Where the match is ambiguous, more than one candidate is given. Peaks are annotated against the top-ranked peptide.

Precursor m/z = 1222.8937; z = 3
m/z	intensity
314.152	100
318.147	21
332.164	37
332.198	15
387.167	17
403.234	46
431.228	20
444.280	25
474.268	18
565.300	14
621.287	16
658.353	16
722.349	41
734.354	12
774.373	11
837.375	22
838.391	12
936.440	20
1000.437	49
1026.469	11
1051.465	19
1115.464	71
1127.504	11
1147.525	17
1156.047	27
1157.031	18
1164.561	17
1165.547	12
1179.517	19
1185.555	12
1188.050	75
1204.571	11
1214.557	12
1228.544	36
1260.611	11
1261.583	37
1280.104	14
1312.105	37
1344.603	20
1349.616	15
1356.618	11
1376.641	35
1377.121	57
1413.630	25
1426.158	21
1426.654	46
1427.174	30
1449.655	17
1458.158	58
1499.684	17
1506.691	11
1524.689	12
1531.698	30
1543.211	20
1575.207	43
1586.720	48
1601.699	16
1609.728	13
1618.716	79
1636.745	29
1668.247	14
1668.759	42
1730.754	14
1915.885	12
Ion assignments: y3 +NAK = 332.198; y4 +A = 403.234; y5 +A = 474.268; y7 +TM[Oxidation] = 722.349; y8 +D = 837.375; y9 +Y = 1000.437; y10 +D = 1115.464; y11 +I = 1228.544; y12 +Q = 1356.618; y13 +G = 1413.630; y15 +ST = 1601.699; y16 +E = 1730.754; y21++ = 1188.050; y22++ +F = 1261.583; y23++ +T = 1312.105; y24++ +E = 1376.641; y25++ +Y = 1458.158; y26++ +F = 1531.698; y27++ +S = 1575.207; y28++ +S = 1618.716; b3 +ISM = 332.164; b4 +V = 431.228; b19++ = 1127.504; b20++ +G = 1156.047; b29++ = 1668.247; y7-CH4SO = 658.353; y9-CH4SO = 936.440; y10-CH4SO = 1051.465; y11-CH4SO = 1164.561; y21-NH3++ = 1179.517; y23-CH4SO++ = 1280.104; y25-CH4SO++ = 1426.158; y25-NH3++ = 1449.655; y26-CH4SO++ = 1499.684; y27-CH4SO++ = 1543.211; y28-CH4SO++ = 1586.720; y28-H2O++ = 1609.728; b3-H2O = 314.152; b7-H2O = 734.354; b9-H2O = 1026.469; b20-NH3++ = 1147.525; internal SMV = 318.147; y25-CH4SO++ iso1 = 1426.654; b29++ iso1 = 1668.759
Match: ISMVSSFYETFPYRLDESTGQIDYDTM[Oxidation]AANAK (99%)
Mods: oxidation on M27
Elemental formula: C161H240N38O56S2
Monoisotopic mass: 3665.6542 Da
Error: +1.4 ppm
Cleavages seen: 21 of 31
From protein: Serine hydroxymethyltransferase (SHMT2, D8LUA3)
Species: Ectocarpus siliculosus
Stretches of unproven order: I1-M3, P12-D16, S18-T19, T26-M27, N30-K32

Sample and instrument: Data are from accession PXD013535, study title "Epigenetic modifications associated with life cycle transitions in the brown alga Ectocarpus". Sample source (organism): Ectocarpus siliculosus. Sample details: strain: Ec32; material: histones from isolated nuclei; extract: acid-extracted histones, SDS-PAGE gel band, protease digest. Protein digestion was performed with trypsin. The measurements used Q Exactive HF-X as the mass spectrometer and HCD for fragmentation.